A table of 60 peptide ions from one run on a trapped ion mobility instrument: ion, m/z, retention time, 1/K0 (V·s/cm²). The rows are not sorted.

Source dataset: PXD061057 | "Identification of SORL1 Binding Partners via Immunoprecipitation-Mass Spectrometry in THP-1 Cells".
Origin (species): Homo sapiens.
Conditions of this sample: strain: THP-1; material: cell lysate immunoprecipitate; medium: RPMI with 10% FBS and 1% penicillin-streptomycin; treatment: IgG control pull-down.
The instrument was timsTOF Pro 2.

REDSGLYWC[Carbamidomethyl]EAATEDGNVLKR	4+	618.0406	23.7	0.850
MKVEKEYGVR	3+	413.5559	7.6	0.743
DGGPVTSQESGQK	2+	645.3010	6.2	0.919
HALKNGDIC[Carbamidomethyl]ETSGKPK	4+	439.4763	6.1	0.763
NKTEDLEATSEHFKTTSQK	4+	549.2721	11.0	0.836
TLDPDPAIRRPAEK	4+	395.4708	11.8	0.767
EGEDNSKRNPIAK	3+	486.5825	5.7	0.746
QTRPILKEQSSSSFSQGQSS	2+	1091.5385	11.9	1.194
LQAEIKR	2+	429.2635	7.0	0.780
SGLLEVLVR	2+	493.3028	31.5	0.818
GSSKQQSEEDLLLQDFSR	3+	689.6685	26.8	0.869
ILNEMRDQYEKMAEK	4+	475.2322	18.7	0.784
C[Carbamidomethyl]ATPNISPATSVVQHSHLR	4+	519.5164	18.6	0.830
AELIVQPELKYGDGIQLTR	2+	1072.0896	30.0	1.230
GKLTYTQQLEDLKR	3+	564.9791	16.7	0.823
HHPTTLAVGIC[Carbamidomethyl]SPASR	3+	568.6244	14.6	0.795
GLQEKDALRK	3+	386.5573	6.5	0.697
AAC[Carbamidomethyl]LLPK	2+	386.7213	13.5	0.738
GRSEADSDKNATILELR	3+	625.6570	16.3	0.851
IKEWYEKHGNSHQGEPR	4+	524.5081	6.8	0.820
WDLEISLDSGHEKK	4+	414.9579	24.4	0.740
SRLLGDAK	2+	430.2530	6.9	0.800
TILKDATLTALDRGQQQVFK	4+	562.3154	26.3	0.811
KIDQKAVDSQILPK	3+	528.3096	14.6	0.816
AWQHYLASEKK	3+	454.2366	10.6	0.756
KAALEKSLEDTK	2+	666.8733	8.1	0.989
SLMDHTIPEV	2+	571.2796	25.8	0.879
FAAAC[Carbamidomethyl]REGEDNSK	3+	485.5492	6.2	0.776
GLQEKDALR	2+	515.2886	8.0	0.846
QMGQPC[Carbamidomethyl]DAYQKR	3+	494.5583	7.9	0.806
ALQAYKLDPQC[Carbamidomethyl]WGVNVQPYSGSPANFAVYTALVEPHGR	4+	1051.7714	41.1	1.093
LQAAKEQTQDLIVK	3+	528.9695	14.5	0.802
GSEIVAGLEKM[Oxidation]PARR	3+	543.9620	13.0	0.824
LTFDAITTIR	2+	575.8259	28.6	0.882
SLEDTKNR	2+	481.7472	0.5	0.814
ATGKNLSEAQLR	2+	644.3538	8.8	0.957
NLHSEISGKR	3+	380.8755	6.0	0.725
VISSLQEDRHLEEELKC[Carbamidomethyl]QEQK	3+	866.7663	19.1	1.069
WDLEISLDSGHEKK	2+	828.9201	24.4	1.118
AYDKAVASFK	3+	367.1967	11.2	0.731
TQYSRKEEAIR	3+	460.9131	6.0	0.774
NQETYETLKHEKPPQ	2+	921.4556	10.3	1.140
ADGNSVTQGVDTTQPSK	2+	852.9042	9.7	1.037
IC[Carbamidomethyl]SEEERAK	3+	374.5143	2.4	0.692
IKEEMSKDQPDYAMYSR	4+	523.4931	14.0	0.820
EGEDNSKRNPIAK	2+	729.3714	5.7	0.995
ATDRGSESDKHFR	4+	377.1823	2.0	0.685
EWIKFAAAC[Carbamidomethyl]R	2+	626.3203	20.3	0.924
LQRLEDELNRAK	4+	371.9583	13.2	0.705
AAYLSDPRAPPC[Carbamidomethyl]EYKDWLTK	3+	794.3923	24.8	0.913
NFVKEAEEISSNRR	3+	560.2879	16.6	0.838
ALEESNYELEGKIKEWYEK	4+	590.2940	26.2	0.834
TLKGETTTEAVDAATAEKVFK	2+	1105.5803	21.2	1.253
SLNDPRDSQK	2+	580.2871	6.1	0.883
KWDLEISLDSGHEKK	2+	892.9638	21.1	1.144
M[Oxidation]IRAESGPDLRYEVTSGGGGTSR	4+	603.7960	15.7	0.874
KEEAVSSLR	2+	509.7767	7.0	0.841
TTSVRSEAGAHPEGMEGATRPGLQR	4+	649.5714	11.4	0.933
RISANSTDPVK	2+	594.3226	7.3	0.880
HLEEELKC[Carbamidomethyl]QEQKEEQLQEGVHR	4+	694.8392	16.3	0.896